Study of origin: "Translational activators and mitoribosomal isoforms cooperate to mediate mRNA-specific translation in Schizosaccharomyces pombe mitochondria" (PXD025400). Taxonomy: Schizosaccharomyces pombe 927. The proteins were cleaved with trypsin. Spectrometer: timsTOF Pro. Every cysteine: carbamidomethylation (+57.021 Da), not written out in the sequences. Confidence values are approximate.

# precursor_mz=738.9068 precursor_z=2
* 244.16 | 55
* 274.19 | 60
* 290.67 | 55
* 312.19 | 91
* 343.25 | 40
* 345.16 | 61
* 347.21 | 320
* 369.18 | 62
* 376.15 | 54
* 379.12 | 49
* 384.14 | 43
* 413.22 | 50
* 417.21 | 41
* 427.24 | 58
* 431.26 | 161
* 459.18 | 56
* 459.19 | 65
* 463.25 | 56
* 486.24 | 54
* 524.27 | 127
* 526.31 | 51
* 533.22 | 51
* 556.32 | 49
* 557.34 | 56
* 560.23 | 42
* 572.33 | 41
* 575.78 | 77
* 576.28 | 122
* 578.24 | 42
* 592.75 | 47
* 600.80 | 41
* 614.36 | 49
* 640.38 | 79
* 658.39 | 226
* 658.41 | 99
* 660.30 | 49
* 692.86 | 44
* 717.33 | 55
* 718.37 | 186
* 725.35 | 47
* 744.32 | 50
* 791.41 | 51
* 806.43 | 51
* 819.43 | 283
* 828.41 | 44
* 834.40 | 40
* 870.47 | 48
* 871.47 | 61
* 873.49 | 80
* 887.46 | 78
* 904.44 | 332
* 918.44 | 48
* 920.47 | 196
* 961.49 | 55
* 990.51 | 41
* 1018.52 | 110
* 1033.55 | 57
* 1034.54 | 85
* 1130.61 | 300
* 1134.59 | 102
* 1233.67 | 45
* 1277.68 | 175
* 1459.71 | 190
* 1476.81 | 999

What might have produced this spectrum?
KAFPITPDYTVPK, very high, 99%

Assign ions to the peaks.
244.16 y_2, 312.19 PIT internal, 347.21 b_3, 376.15 PDY internal, 427.24 b_4-NH3, 524.27 PITPD internal, 557.34 b_5, 640.38 b_6-H2O, 658.39 b_6, 819.43 y_7, 870.47 b_8, 920.47 y_8, 1033.55 b_9, 1130.61 y_10, 1134.59 b_10, 1233.67 b_11, 1277.68 y_11, 1476.81 parent

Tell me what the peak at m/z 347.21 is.
m/z 347.21 is identified as b_3, representing the first 3 residues (KAF), charge 1+.